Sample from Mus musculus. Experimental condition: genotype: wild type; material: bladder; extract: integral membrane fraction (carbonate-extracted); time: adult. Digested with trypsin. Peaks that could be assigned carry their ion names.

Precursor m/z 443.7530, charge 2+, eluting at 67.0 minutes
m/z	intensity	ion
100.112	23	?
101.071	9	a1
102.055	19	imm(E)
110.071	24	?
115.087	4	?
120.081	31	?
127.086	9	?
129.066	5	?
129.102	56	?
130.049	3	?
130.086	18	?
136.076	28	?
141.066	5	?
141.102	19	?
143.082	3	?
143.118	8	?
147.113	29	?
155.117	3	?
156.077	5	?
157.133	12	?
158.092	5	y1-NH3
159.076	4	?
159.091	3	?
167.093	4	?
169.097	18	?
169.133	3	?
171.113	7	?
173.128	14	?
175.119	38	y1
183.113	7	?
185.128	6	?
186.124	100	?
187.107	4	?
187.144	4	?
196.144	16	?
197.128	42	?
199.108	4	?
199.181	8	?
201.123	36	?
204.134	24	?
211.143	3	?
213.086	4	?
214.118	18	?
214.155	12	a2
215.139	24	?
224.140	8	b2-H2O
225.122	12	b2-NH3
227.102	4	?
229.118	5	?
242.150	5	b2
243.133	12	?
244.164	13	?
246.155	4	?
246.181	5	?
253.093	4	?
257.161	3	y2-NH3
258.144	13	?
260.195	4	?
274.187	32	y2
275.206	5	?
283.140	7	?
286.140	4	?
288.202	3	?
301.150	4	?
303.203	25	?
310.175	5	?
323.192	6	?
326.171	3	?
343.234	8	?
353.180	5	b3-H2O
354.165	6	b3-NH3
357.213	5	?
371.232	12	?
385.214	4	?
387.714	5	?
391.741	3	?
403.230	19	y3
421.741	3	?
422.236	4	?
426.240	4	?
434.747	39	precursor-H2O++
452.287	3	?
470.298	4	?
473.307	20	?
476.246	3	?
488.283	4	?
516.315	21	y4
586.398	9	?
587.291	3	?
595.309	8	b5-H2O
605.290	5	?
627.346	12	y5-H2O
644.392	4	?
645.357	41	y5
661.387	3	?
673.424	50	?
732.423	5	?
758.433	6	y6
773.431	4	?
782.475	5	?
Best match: QLELEVR
How sure: 99%
Modifications: none
Precursor mass error: -0.6 ppm
Bond coverage: 6 of 6
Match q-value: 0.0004
Species: Mus musculus
Neutral mass: 885.491 Da
Residues whose order the peaks leave open: none